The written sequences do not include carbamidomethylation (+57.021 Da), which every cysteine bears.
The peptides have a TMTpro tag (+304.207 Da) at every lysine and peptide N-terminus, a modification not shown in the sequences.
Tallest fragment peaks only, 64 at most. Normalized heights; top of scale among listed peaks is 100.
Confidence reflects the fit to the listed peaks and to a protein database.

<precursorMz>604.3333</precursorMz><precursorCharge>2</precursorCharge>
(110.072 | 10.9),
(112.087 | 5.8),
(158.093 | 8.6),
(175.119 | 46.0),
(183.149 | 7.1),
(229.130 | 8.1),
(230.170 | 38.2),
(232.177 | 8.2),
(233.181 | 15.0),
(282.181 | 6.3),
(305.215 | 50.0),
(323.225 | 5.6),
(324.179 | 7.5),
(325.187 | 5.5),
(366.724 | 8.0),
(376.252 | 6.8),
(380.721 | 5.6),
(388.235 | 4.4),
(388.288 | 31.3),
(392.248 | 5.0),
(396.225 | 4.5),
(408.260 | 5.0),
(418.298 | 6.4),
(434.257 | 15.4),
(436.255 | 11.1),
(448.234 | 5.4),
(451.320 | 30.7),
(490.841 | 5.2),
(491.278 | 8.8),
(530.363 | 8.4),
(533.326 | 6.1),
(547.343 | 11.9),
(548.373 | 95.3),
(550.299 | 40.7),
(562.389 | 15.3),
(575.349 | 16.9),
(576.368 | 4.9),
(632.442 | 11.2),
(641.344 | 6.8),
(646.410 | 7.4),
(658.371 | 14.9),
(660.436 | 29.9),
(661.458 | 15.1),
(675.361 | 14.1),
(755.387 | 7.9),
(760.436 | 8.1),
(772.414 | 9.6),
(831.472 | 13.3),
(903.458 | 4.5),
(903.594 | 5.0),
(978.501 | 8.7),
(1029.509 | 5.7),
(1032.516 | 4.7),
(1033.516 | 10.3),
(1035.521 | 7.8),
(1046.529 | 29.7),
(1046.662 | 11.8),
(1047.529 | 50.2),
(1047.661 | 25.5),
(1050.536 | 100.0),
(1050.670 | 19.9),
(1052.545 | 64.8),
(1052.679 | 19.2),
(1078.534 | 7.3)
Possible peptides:
1. MNPIAMAR	99%
PTMs: only the fixed ones
Calculated mass: 1206.6538 Da
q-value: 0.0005
Neutral mass: 1206.652 Da
Stretches of unproven order: P3-I4, M6-A7
Annotated peaks: {"175.119": "y1", "448.234": "y4", "658.371": "y6", "772.414": "y7", "436.255": "b1", "550.299": "b2", "760.436": "b4", "831.472": "b5", "158.093": "y1-NH3", "229.130": "y2-NH3", "641.344": "y6-NH3", "755.387": "y7-NH3", "408.260": "a1", "112.087": "immonium R-NH3", "305.215": "cleaved tag"}

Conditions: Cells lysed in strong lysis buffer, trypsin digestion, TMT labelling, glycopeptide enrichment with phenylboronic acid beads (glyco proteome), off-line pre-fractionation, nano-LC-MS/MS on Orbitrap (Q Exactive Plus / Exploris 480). Experimental condition: organism: Homo sapiens; influenza A virus; strain: A549; material: cells; fraction: F14. Digestion was done with trypsin. The spectra were recorded with HCD fragmentation.